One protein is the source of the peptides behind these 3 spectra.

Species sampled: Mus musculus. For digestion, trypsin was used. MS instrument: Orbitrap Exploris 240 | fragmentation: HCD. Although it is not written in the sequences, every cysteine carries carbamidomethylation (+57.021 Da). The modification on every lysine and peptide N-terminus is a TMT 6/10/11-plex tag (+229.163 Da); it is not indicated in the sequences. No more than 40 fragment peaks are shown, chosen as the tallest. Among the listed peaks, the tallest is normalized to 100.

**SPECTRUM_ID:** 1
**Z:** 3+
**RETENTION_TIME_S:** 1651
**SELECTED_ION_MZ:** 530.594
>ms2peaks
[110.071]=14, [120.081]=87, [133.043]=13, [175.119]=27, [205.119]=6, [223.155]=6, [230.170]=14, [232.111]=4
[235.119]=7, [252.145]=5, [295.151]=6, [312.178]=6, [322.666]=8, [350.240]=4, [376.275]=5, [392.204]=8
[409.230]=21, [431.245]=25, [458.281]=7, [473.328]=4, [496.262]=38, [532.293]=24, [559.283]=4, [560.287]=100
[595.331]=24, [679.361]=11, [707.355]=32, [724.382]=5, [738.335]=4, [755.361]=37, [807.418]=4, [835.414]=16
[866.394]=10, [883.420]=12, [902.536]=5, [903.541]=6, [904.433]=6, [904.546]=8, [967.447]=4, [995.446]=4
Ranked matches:
  SNEFQCVSPHR 99%
Assignments: H immonium (110.071) | F immonium (120.081) | C(cam) immonium (133.043) | y1 (175.119) | y3(2+) (205.119) | tag ion (230.170) | internal PH (235.119) | y2-17 (295.151) | y2 (312.178) | y3-17 (392.204) | y3 (409.230) | b2 (431.245) | y4 (496.262) | a3 (532.293) | b3 (560.287) | y5 (595.331) | a4 (679.361) | b4 (707.355) | y6-17 (738.335) | y6 (755.361) | a5 (807.418) | b5 (835.414) | y7-17 (866.394) | y7 (883.420) | a6 (967.447) | b6 (995.446)

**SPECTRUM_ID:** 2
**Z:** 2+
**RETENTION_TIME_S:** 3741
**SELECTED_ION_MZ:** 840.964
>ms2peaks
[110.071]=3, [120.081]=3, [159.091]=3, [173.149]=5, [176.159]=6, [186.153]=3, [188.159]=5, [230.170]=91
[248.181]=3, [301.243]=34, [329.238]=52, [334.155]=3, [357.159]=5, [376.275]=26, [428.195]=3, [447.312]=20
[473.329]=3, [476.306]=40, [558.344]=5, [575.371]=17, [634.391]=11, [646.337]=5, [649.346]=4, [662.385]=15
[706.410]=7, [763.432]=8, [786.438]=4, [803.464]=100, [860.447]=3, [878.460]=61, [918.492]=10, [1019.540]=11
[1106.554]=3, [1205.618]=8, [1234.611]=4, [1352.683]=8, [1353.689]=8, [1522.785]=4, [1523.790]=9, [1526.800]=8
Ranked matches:
  VFWTDPMQAK 99%
Assignments: F immonium (120.081) | W immonium (159.091) | tag ion (230.170) | a1 (301.243) | b1 (329.238) | internal FW (334.155) | internal PMQ (357.159) | y1 (376.275) | internal PMQA (428.195) | y2 (447.312) | b2 (476.306) | y3-17 (558.344) | y3 (575.371) | a3 (634.391) | b3 (662.385) | y4 (706.410) | b4 (763.432) | y5-17 (786.438) | y5 (803.464) | b5-18 (860.447) | b5 (878.460) | y6 (918.492) | y7 (1019.540) | b7 (1106.554) | y8 (1205.618) | b8 (1234.611) | y9 (1352.683) | y9+i (1353.689)

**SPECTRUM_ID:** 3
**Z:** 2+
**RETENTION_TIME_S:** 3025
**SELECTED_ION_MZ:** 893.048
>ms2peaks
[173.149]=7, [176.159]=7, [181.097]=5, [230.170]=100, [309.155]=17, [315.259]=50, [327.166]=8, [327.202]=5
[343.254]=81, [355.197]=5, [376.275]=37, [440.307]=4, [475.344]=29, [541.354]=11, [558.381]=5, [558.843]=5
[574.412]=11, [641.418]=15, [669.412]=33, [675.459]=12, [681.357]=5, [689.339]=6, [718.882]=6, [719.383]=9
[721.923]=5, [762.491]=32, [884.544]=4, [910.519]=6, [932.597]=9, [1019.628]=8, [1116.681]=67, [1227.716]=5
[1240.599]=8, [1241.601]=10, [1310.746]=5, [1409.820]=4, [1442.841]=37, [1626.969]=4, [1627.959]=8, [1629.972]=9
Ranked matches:
  LPTQPSGISTVVK 99%
Assignments: tag ion (230.170) | internal PTQ-18 (309.155) | a1 (315.259) | internal PTQ (327.166) | b1 (343.254) | internal PSGI (355.197) | y1 (376.275) | b2 (440.307) | y2 (475.344) | b3 (541.354) | y9(2+) (558.843) | y3 (574.412) | a4 (641.418) | b4 (669.412) | y4 (675.459) | y12(2+) (721.923) | y5 (762.491) | b7 (910.519) | y7 (932.597) | y8 (1019.628) | y9 (1116.681) | y10-17 (1227.716) | b11 (1310.746) | b12 (1409.820) | y12 (1442.841)

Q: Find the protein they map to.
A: Low-density lipoprotein receptor-related protein 2 (Lrp2, A2ARV4).